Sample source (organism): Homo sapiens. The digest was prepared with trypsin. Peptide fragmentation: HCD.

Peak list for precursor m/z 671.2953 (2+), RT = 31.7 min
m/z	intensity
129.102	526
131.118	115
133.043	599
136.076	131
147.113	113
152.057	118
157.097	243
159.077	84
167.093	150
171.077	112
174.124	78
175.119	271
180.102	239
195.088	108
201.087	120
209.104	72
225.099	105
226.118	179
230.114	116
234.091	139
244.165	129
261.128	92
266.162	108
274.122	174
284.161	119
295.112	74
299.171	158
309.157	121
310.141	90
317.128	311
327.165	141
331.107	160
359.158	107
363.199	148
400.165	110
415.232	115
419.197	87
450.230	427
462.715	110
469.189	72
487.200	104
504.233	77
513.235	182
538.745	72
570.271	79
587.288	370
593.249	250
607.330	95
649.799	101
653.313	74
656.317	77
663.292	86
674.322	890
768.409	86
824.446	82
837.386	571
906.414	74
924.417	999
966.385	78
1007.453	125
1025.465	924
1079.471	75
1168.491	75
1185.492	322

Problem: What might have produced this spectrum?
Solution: {"(carb)-LC(cam)TSYSHSSTR": "99%"}

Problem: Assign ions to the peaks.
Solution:
* 175.119 = y1
* 363.199 = y3
* 450.230 = y4
* 587.288 = y5
* 674.322 = y6
* 837.386 = y7
* 419.197 = y7^2
* 924.417 = y8
* 462.715 = y8^2
* 1025.465 = y9
* 513.235 = y9^2
* 1185.492 = y10
* 593.249 = y10^2
* 157.097 = b1
* 317.128 = b2
* 656.317 = y6-H2O
* 906.414 = y8-H2O
* 1007.453 = y9-H2O
* 504.233 = y9-H2O^2
* 400.165 = b3-H2O
* 487.200 = b4-H2O
* 129.102 = a1
* 225.099 = internal SH
* 133.043 = immonium C(cam)
* 136.076 = immonium Y